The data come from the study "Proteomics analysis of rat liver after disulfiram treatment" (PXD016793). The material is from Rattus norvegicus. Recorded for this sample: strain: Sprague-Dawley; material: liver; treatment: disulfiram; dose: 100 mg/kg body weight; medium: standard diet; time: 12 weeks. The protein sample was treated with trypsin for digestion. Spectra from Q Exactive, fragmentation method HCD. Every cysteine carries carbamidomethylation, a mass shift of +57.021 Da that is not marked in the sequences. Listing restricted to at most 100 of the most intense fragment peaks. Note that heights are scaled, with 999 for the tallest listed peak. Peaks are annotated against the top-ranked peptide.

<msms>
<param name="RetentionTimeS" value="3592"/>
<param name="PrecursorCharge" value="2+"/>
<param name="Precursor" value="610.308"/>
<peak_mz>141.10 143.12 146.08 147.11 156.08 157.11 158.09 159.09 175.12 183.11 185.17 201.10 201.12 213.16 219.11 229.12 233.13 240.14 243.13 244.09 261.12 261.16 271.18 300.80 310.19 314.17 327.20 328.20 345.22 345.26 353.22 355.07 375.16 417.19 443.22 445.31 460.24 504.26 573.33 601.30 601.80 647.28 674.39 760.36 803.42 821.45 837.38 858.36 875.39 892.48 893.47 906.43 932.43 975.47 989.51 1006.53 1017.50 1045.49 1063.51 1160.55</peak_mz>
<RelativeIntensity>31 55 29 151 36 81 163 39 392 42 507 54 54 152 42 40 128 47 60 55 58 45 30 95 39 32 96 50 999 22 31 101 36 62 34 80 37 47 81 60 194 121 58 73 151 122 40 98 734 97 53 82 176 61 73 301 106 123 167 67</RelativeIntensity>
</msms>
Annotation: 175.12 y(1) +R, 345.22 y(3) +GL, 460.24 y(4) +D, 573.33 y(5) +L, 803.42 y(7) +TE, 1063.51 y(9) +ME, 417.19 b(3) +RME, 647.28 b(5) +TE, 760.36 b(6) +L, 875.39 b(7) +D, 932.43 b(8) +G, 1045.49 b(9) +L, 157.11 y(1)-H2O, 158.09 y(1)-NH3, 271.18 y(2)-NH3, 328.20 y(3)-NH3, 443.22 y(4)-NH3, 858.36 b(7)-NH3, 1017.50 a(9), 601.30 prec-H2O^2, 601.80 prec-NH3^2
Proposed peptides:
#1 RMETELDGLR, probability 99%
PTMs: none
Share of listed intensity explained: 55%
Cleavages seen: 7 of 9
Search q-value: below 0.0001
From protein: 3-hydroxyanthranilate 3,4-dioxygenase (Haao, P46953)
Residues: 108-117
Organism: Rattus norvegicus
Observed mass: 1218.601 Da
Order not fixed by the main ion series: M2-E3, T4-E5